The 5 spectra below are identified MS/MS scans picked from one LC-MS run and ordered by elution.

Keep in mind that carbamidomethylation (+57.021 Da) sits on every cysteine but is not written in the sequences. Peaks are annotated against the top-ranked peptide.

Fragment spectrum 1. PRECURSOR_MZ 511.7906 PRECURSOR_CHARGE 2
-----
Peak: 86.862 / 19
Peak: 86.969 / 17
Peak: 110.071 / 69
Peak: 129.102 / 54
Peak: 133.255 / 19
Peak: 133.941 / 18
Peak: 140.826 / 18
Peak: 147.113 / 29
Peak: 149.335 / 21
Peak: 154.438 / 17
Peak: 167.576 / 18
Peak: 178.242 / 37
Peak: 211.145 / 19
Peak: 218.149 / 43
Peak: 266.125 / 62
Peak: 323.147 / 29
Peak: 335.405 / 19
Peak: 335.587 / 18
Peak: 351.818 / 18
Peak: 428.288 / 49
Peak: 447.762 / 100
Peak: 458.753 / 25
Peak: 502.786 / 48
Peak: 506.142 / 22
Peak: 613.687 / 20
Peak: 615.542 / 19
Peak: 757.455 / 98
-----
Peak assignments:
| m/z | ion |
|---|---|
| 147.113 | y1 |
| 218.149 | y2 |
| 428.288 | y4 |
| 757.455 | y8 |
| 447.762 | y9(2+) |
| 266.125 | b3 |
| 323.147 | b4 |
| 129.102 | y1-18 |
| 502.786 | precursor-18(2+) |
| 211.145 | internal PL |
| 110.071 | immonium H |
Top candidate: AGHGSGKPLAK, probability 0.99
Error: -0.2 ppm; Explained intensity: 65%

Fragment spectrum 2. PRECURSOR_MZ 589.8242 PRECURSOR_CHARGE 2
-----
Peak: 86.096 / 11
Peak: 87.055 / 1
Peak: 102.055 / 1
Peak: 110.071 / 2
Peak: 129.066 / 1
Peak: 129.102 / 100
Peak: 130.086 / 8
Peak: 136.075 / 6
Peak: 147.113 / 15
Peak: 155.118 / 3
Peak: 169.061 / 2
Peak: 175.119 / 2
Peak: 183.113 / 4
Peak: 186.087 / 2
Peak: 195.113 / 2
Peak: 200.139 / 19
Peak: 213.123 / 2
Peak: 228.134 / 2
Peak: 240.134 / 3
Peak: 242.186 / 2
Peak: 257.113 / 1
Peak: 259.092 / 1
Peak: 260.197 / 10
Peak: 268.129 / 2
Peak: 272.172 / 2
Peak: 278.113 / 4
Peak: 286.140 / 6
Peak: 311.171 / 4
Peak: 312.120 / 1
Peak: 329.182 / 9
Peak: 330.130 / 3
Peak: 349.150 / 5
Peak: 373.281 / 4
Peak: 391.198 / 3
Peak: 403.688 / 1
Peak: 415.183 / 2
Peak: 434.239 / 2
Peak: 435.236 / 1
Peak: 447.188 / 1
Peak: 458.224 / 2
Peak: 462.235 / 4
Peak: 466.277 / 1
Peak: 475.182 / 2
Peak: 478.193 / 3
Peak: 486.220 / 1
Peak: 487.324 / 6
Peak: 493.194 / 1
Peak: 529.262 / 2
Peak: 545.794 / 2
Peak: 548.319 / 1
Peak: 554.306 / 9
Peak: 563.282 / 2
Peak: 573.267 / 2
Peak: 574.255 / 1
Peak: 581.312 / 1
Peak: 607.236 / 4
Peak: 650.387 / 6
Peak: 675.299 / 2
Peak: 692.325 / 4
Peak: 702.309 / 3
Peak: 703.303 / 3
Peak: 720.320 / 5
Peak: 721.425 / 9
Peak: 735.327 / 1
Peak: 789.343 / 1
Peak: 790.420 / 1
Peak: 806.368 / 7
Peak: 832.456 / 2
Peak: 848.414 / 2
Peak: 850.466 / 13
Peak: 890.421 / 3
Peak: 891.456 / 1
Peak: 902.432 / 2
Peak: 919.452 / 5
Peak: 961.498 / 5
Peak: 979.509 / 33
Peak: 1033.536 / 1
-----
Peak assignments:
| m/z | ion |
|---|---|
| 147.113 | y1 |
| 260.197 | y2 |
| 373.281 | y3 |
| 487.324 | y4 |
| 650.387 | y5 |
| 721.425 | y6 |
| 850.466 | y7 |
| 979.509 | y8 |
| 554.306 | y9(2+) |
| 200.139 | b2 |
| 329.182 | b3 |
| 458.224 | b4 |
| 529.262 | b5 |
| 692.325 | b6 |
| 806.368 | b7 |
| 403.688 | b7(2+) |
| 919.452 | b8 |
| 129.102 | y1-18 |
| 130.086 | y1-17 |
| 242.186 | y2-18 |
| 832.456 | y7-18 |
| 961.498 | y8-18 |
| 545.794 | y9-17(2+) |
| 183.113 | b2-17 |
| 311.171 | b3-18 |
| 675.299 | b6-17 |
| 789.343 | b7-17 |
| 902.432 | b8-17 |
| 891.456 | a8 |
| 581.312 | precursor-17(2+) |
| 228.134 | internal NI |
| 259.092 | internal EE |
| 278.113 | internal YN |
| 312.120 | internal EEA-18 |
| 330.130 | internal EEA |
| 349.150 | internal AYN |
| 391.198 | internal YNI |
| 462.235 | internal AYNI |
| 478.193 | internal EAYN |
| 493.194 | internal EEAY |
| 86.096 | immonium L/I |
| 87.055 | immonium N |
| 102.055 | immonium E |
| 136.075 | immonium Y |
Top candidate: AKEEAYNIIK, probability 0.99
Error: -0.4 ppm; Explained intensity: 83%

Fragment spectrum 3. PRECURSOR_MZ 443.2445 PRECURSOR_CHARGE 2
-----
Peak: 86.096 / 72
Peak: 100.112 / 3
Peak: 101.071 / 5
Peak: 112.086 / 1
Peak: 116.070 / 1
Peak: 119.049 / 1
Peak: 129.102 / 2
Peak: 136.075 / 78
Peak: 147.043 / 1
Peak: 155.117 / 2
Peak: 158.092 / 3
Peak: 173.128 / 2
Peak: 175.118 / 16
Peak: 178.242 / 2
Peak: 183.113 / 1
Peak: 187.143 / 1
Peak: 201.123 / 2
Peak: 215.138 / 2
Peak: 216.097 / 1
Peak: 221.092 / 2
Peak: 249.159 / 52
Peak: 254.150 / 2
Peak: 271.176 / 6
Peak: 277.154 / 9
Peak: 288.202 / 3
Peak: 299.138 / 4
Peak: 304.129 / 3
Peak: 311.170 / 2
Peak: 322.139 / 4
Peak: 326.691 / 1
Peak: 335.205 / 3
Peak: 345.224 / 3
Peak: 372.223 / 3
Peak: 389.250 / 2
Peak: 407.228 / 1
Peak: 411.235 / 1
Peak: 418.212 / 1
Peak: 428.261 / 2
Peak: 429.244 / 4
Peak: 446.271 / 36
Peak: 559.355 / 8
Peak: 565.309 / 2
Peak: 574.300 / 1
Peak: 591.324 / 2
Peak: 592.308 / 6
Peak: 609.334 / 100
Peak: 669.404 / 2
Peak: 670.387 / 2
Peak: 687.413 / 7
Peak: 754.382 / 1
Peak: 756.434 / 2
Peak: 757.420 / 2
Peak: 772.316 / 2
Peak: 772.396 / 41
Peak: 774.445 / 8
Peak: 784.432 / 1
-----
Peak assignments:
| m/z | ion |
|---|---|
| 175.118 | y1 |
| 288.202 | y2 |
| 389.250 | y3 |
| 446.271 | y4 |
| 609.334 | y5 |
| 772.396 | y6 |
| 277.154 | b2 |
| 158.092 | y1-17 |
| 271.176 | y2-17 |
| 372.223 | y3-17 |
| 428.261 | y4-18 |
| 429.244 | y4-17 |
| 591.324 | y5-18 |
| 592.308 | y5-17 |
| 754.382 | y6-18 |
| 249.159 | a2 |
| 187.143 | internal TL-28 |
| 215.138 | internal TL |
| 221.092 | internal YG |
| 304.129 | internal YGT-18 |
| 322.139 | internal YGT |
| 86.096 | immonium L/I |
| 112.086 | immonium R-17 |
| 136.075 | immonium Y |
Top candidate: IYYGTLR, probability 0.99
Error: -1.3 ppm; Explained intensity: 85%

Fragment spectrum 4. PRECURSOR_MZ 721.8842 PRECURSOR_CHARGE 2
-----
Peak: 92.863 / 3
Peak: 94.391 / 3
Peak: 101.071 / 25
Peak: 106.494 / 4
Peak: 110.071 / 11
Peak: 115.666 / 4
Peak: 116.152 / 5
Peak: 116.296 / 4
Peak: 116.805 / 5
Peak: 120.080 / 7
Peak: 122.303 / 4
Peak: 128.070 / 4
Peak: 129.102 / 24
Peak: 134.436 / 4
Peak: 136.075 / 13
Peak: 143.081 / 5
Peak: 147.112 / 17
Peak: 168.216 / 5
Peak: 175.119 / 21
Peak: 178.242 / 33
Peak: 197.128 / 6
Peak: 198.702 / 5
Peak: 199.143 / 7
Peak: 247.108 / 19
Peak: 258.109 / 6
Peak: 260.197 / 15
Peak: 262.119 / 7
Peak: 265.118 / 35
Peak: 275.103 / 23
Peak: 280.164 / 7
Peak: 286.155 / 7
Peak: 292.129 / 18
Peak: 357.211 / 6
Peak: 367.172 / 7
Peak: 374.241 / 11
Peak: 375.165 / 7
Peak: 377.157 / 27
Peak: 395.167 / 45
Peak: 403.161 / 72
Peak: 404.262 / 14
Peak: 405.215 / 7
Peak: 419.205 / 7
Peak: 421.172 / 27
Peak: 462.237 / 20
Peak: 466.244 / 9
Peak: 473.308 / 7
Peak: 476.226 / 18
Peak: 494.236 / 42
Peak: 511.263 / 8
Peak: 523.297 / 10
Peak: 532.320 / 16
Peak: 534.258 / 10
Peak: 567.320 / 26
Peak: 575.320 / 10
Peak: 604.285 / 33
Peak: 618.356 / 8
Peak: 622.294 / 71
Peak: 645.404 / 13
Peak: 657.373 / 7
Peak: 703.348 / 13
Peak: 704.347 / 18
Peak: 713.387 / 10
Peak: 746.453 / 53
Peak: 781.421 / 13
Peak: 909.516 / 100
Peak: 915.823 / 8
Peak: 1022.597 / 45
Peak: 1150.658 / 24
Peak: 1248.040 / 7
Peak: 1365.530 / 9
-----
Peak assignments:
| m/z | ion |
|---|---|
| 147.112 | y1 |
| 404.262 | y3 |
| 532.320 | y4 |
| 645.404 | y5 |
| 746.453 | y6 |
| 909.516 | y7 |
| 1022.597 | y8 |
| 1150.658 | y9 |
| 421.172 | b3 |
| 534.258 | b4 |
| 129.102 | y1-18 |
| 567.320 | y9-17(2+) |
| 275.103 | b2-18 |
| 403.161 | b3-18 |
| 265.118 | a2 |
| 292.129 | internal YQ |
| 405.215 | internal YQL |
| 101.071 | immonium Q |
| 136.075 | immonium Y |
Top candidate: EYQLYTLQTRK, probability 0.99
Error: -1.9 ppm; Explained intensity: 47%

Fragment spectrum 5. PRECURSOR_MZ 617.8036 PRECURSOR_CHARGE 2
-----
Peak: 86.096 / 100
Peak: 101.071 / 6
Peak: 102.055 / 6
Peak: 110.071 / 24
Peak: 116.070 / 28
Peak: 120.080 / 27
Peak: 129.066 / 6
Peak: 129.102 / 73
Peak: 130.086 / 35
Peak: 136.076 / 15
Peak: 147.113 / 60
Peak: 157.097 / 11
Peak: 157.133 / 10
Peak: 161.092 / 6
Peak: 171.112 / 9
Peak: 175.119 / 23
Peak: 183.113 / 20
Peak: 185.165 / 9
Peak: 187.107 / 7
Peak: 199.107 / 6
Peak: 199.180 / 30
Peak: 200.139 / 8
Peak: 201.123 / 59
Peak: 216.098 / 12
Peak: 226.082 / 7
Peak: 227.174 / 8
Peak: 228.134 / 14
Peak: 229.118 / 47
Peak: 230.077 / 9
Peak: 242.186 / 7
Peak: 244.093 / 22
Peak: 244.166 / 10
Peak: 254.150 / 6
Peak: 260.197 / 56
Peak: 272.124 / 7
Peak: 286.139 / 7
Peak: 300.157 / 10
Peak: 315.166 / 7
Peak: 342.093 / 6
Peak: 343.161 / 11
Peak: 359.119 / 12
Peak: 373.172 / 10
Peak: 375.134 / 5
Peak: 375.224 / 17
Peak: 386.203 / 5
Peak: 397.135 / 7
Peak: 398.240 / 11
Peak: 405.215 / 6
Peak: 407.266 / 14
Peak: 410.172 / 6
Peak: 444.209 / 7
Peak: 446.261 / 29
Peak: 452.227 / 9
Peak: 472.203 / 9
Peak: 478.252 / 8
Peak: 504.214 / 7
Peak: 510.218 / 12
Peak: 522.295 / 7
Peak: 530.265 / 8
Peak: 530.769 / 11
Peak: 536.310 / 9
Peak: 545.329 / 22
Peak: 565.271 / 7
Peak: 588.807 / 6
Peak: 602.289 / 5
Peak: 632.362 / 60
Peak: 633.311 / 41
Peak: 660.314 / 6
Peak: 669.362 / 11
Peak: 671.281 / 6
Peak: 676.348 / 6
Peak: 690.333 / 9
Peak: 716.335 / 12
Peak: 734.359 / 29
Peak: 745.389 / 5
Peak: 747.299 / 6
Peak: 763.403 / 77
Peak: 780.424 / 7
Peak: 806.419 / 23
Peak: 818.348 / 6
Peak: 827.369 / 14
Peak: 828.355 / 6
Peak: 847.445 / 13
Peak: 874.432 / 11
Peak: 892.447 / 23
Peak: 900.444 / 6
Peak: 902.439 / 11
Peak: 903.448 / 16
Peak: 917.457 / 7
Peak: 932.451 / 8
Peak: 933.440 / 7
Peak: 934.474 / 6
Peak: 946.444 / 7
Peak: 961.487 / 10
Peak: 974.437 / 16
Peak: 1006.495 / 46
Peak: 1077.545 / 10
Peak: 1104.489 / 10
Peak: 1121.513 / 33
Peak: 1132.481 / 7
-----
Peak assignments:
| m/z | ion |
|---|---|
| 147.113 | y1 |
| 260.197 | y2 |
| 375.224 | y3 |
| 446.261 | y4 |
| 545.329 | y5 |
| 632.362 | y6 |
| 763.403 | y7 |
| 892.447 | y8 |
| 1006.495 | y9 |
| 1121.513 | y10 |
| 229.118 | b2 |
| 343.161 | b3 |
| 472.203 | b4 |
| 129.102 | y1-18 |
| 130.086 | y1-17 |
| 242.186 | y2-18 |
| 745.389 | y7-18 |
| 874.432 | y8-18 |
| 1104.489 | y10-17 |
| 201.123 | a2 |
| 315.166 | a3 |
| 444.209 | a4 |
| 171.112 | internal VA |
| 187.107 | internal SV |
| 216.098 | internal NE-28 |
| 226.082 | internal NE-18 |
| 230.077 | internal DN |
| 244.093 | internal NE |
| 286.139 | internal VAD |
| 300.157 | internal ADL |
| 359.119 | internal DNE |
| 373.172 | internal SVAD |
| 375.134 | internal NEM |
| 86.096 | immonium L/I |
| 102.055 | immonium E |
Top candidate: LDNEMSVADLK, probability 0.99
Error: +1.2 ppm; Explained intensity: 56%

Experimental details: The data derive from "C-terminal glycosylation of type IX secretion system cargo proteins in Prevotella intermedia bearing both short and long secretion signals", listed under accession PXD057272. Taxon: Prevotella intermedia ATCC 25611 = DSM 20706. The sample: strain: ATCC 25611; medium: brain-heart infusion and tryptic soy broth with hemin, vitamin K and cysteine; time: 24 h growth. Cleavage enzyme: trypsin. Run on Orbitrap Fusion Lumos.